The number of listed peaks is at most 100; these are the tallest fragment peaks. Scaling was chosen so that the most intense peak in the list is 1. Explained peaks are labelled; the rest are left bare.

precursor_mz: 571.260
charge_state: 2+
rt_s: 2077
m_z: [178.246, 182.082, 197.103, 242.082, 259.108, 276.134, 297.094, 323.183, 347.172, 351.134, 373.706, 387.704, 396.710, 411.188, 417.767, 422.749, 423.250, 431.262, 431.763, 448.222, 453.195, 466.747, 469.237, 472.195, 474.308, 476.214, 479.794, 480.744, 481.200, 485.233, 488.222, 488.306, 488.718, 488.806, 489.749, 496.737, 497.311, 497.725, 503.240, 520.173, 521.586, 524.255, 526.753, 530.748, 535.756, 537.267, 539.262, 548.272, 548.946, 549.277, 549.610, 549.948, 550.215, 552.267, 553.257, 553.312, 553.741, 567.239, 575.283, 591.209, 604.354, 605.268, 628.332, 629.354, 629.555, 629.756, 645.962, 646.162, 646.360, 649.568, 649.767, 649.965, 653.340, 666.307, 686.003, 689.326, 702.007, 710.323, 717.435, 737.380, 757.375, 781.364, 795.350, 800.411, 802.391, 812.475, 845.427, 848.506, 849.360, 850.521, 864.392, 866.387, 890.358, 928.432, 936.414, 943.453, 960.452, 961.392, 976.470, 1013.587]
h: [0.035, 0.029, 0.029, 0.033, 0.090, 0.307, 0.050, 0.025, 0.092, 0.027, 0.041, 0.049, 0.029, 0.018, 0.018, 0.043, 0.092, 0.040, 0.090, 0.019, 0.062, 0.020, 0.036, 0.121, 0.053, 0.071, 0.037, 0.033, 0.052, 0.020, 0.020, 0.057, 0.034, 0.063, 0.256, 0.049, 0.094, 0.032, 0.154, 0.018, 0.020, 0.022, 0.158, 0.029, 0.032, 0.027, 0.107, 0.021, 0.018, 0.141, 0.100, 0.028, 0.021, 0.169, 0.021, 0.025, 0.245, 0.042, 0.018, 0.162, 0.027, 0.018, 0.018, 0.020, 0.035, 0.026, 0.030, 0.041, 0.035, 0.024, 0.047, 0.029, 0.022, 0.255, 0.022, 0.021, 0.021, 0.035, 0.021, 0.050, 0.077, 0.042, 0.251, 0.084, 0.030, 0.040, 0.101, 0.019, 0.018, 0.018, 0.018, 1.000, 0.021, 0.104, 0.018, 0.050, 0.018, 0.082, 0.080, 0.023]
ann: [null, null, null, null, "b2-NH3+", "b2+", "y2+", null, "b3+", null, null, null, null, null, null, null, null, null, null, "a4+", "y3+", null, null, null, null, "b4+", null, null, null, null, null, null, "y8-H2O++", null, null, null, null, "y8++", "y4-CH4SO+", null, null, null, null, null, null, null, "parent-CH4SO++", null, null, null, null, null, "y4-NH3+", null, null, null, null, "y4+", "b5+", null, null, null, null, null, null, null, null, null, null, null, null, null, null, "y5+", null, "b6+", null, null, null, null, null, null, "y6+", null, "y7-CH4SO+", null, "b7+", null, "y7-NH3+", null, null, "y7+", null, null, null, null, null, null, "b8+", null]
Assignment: FQAEVNRMM(+15.99) - 65%; FQAEVNRM(+15.99)M - 35%
Source protein: Endoplasmin (HSP90B1, P14625); Taxon: Homo sapiens; Observed mass: 1140.505 Da
Likely co-fragmented peptide: NEM(+15.99)EAPTTAY, charge 2, m/z 571.74; its peaks: y1+ 182.082, b4+ 520.173, y5+ 552.267, b5+ 591.209, b8+ 890.358, b9+ 961.392

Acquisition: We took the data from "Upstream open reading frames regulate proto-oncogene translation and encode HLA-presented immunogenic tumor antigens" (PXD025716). Organism of origin: Homo sapiens. No protease step here; the peptides were measured undigested. Dissociation method: CID.